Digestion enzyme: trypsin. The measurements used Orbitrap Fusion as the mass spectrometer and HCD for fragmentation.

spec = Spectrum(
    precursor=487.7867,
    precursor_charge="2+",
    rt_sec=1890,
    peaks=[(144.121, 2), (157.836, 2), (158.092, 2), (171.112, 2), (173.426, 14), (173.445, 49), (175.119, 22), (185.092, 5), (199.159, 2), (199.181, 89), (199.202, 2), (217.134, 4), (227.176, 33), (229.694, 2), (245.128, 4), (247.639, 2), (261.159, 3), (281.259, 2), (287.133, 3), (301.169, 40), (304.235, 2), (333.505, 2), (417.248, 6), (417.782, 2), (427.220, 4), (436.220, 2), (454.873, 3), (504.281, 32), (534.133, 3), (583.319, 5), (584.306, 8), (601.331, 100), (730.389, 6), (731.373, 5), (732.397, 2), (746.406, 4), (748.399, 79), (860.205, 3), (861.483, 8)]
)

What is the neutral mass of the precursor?
The value is 973.559 Da, the product of (m/z − 1.00728) and 2.

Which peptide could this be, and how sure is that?
LIFPSIER
P(correct): 0.99
Competing matches: none in contention

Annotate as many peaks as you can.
{"y1 +R": 175.119, "y3 +IE": 417.248, "y4 +S": 504.281, "y5 +P": 601.331, "y5 2+": 301.169, "y6 +F": 748.399, "y7 +I": 861.483, "b2 +LI": 227.176, "y1-NH3": 158.092, "y2-NH3": 287.133, "y5-H2O": 583.319, "y5-NH3": 584.306, "y6-H2O": 730.389, "y6-NH3": 731.373, "a2": 199.181, "internal PS": 185.092, "internal FP-CO": 217.134, "internal FP": 245.128, "internal IF": 261.159, "internal PSIE": 427.220}

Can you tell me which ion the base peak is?
It is y5 at m/z 601.331: the last 5 residues (PSIER), charge 1+.